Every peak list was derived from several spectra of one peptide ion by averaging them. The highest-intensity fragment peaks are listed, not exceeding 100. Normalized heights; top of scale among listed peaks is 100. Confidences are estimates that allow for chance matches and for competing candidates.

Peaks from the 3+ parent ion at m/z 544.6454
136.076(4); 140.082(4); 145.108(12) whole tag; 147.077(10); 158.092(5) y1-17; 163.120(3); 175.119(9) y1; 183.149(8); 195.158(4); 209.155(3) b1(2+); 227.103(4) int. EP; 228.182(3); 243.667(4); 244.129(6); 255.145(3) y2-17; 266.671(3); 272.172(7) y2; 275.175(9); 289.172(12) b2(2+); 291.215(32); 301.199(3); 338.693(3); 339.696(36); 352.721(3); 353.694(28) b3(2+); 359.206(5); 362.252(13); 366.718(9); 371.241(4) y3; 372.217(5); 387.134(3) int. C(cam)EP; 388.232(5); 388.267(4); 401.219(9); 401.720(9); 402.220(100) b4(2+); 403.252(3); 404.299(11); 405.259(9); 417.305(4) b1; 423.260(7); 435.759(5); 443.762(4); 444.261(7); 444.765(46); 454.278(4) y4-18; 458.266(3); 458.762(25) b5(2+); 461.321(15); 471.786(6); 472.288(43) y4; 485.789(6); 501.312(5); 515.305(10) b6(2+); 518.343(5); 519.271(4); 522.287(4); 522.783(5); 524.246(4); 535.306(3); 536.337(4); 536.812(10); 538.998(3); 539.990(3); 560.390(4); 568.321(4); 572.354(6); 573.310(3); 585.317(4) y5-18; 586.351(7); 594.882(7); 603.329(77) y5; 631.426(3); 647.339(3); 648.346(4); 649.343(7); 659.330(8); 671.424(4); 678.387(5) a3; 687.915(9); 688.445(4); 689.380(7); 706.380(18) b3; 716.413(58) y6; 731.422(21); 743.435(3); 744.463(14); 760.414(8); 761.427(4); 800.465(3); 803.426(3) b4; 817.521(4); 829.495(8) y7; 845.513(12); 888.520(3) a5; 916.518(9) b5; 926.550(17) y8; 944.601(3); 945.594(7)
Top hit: (itraq4)-K(itraq4)C(cam)EPIIMTVPR [high, 99%]
Elemental formula: C66[13C]6H126N18[15N]2O18S2
Intensity explained: 48%
Bonds covered: 10 of 10
Order taken from the database: none

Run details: Sample: Plasmodium falciparum. How were the ions fragmented? By HCD.